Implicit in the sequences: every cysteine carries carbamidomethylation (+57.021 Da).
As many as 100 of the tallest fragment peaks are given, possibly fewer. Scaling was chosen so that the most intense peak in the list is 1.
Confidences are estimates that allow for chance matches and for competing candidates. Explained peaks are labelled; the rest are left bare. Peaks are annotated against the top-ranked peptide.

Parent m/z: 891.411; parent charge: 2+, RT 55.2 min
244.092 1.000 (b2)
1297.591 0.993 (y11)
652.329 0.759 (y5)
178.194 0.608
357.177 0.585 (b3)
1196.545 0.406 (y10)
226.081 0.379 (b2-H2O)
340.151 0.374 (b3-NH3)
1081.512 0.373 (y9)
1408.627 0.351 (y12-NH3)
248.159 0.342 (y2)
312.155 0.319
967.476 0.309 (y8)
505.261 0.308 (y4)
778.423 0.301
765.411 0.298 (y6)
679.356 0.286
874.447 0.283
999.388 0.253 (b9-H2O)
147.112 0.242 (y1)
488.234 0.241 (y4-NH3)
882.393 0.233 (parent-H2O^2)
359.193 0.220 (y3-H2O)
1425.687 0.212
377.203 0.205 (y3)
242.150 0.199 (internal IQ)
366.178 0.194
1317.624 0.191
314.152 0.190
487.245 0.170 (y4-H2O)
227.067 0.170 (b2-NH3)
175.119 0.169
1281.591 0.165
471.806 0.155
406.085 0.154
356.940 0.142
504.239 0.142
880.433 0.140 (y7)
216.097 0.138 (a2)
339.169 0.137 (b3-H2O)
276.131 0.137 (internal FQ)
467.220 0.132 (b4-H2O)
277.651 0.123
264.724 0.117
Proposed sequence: QDIQTDNSDIFQETK
Match confidence: 0.99
Modifications: none
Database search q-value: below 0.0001
Protein match: Thyroid receptor-interacting protein 11 (TRIP11, Q15643)
Species: Homo sapiens
Neutral mass: 1780.807 Da
Order not shown by the fragments: Q1-D2

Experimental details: Organism(s): Homo sapiens. The protease here was trypsin. The spectra were recorded on Orbitrap Fusion Lumos.